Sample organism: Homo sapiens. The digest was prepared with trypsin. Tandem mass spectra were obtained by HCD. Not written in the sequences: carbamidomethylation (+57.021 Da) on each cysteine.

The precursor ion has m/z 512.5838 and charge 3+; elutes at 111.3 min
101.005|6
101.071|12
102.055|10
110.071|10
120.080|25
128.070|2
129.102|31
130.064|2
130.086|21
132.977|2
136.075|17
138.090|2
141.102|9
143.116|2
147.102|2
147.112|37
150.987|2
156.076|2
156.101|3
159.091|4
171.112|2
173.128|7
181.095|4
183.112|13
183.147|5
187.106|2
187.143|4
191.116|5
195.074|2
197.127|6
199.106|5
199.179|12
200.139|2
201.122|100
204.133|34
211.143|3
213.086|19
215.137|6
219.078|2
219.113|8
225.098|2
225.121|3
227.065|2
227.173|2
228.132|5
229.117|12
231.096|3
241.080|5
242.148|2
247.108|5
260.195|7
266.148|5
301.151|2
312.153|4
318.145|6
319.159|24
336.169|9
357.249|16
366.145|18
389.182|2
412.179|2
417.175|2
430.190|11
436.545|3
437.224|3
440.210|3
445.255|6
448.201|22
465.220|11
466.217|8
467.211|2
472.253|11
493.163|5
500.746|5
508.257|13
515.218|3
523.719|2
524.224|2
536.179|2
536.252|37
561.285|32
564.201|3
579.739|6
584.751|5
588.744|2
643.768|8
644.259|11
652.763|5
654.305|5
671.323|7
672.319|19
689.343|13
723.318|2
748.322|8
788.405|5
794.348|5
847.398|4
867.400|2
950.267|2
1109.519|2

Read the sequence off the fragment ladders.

A neutral mass of 1534.730 Da follows from the precursor at m/z 512.5838 with charge 3+.

y series, C-terminal end first, starting from the mass of water plus a proton (19.018):
y1 147.112: +128.094 = K
y2 204.133: +57.021 = G
y3 319.159: +115.026 = D
y4 448.201: +129.042 = E
y5 561.285: +113.084 = L/I
y6 689.343: +128.058 = Q
y7 788.405: +99.062 = V
Step from the final y ion to the whole peptide (MH+): 747.33 = unidentified residues

b series (read from the N-terminus; start 1.007, a proton):
b2 219.113: +218.106 = maybe A + F; order not shown
b3 366.145: +147.032 = M(+15.99)
b4 465.220: +99.075 = V
b5 536.252: +71.032 = A
b7 748.322: +212.070 = maybe D + P; order not shown
b8 847.398: +99.076 = V

What the steps support is [218.106]M(ox)VA[212.070]VQLEDGK; they leave the rest open. L stands for leucine or isoleucine, which have the same mass.

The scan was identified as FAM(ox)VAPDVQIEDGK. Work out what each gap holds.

218.106: FA, 218.106 by calculation
212.070: PD, 212.080 by calculation
Peptide mass: 1534.734 Da (calculated).

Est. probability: 0.99
Fragment ions: 147.112 -> y1, 204.133 -> y2, 319.159 -> y3, 448.201 -> y4, 561.285 -> y5, 689.343 -> y6, 788.405 -> y7, 500.746 -> y9(2+), 219.113 -> b2, 366.145 -> b3, 465.220 -> b4, 536.252 -> b5, 748.322 -> b7, 847.398 -> b8, 129.102 -> y1-H2O, 130.086 -> y1-NH3, 187.106 -> y2-NH3, 301.151 -> y3-H2O, 430.190 -> y4-H2O, 672.319 -> y6-NH3, 336.169 -> y6-H2O(2+), 472.253 -> b5-CH4SO, 191.116 -> a2, 508.257 -> a5, 143.116 -> internal VA-CO, 171.112 -> internal VA, 200.139 -> internal VQ-CO, 213.086 -> internal PD, 219.078 -> internal AM(ox), 228.132 -> internal VQ, 242.148 -> internal QI, 247.108 -> internal M(ox)V, 312.153 -> internal PDV, 318.145 -> internal AM(ox)V, 389.182 -> internal AM(ox)VA, 440.210 -> internal PDVQ, 101.071 -> immonium Q, 102.055 -> immonium E, 120.080 -> immonium F